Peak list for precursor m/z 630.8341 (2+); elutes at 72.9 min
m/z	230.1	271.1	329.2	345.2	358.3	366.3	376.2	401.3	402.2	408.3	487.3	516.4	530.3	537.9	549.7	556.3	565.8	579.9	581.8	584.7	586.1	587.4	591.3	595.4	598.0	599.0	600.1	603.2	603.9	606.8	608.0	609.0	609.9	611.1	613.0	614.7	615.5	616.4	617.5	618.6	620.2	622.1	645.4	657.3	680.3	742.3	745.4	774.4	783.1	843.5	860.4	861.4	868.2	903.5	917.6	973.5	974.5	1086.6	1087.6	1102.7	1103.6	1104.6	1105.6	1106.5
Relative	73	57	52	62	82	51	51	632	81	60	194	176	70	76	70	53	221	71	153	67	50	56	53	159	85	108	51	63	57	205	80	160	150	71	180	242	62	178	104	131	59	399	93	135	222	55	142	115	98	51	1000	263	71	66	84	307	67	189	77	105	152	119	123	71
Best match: (+229.16)-QEEEDLLR, 99%
Chemical formula: C50[13C]4H90N13[15N]O20
Monoisotopic mass: 1259.6560 Da
Mass error: -1.9 ppm
Share of listed intensity explained: 47%
Bond coverage: 7 of 7
Protein match: Inhibitor of nuclear factor kappa-B kinase-interacting protein (Ikbip, Q9DBZ1)
Protein positions: 216-223
Species: Mus musculus
Neutral mass: 1259.654 Da
Annotated peaks: y3 +LLR (401.3) | y4 +D (516.4) | y5 +E (645.4) | y6 +E (774.4) | y7 +E (903.5) | b1 +(+229.16)-Q (358.3) | b2 +E (487.3) | b3 +E (616.4) | b4 +E (745.4) | b5 +D (860.4) | b6 +L (973.5) | b7 +L (1086.6) | b5-NH3 (843.5) | precursor-H2O 2+ (622.1) | y3 M+1 (402.2) | b5 M+1 (861.4) | b6 M+1 (974.5) | b7 M+1 (1087.6)

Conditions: Sample from Mus musculus. Peptides were produced with trypsin as the protease. The measurements used Orbitrap Fusion Lumos as the mass spectrometer and CID for fragmentation. Low-resolution MS/MS; allow 0.5 m/z on fragment masses.